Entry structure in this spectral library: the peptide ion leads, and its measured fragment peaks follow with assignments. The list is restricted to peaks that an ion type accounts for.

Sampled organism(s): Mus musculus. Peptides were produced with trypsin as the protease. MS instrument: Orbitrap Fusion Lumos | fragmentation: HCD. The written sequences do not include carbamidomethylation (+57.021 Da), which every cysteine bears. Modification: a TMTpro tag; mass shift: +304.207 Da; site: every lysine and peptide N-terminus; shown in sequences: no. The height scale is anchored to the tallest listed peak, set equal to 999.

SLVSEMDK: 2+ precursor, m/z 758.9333
305.21 (476)[cleaved tag] 364.25 (85)[a1] 392.25 (485)[b1] 451.32 (999)[y1] 477.34 (116)[a2] 487.32 (106)[b2-H2O]
505.33 (567)[b2] 554.30 (61)[y7-H2O^2] 566.35 (343)[y2] 576.41 (217)[a3] 604.40 (751)[b3] 691.43 (281)[b4]
697.39 (351)[y3] 749.93 (170)[parent-H2O^2] 802.46 (93)[b5-H2O] 808.42 (84)[y4-H2O] 820.47 (354)[b5] 826.43 (147)[y4]
913.46 (701)[y5] 951.52 (166)[b6] 1012.54 (245)[y6] 1066.54 (614)[b7] 1125.62 (177)[y7]
Certainty: confident, 99%

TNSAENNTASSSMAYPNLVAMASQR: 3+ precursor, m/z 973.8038
136.08 (43)[immonium Y] 175.12 (83)[y1] 212.10 (64)[int PN] 305.21 (56)[cleaved tag] 325.19 (161)[int PNL] 390.21 (68)[y3]
424.26 (58)[int PNLV] 461.25 (82)[y4] 495.29 (38)[int PNLVA] 520.30 (53)[b2] 592.29 (50)[y5] 607.34 (77)[b3]
663.33 (212)[y6] 678.38 (224)[b4] 762.39 (147)[y7] 807.42 (314)[b5] 875.48 (39)[y8] 921.46 (173)[b6]
1035.50 (125)[b7] 1086.57 (999)[y10] 1136.55 (98)[b8] 1207.60 (84)[b9] 1249.64 (260)[y11] 1320.68 (203)[y12]
Certainty: confident, 99%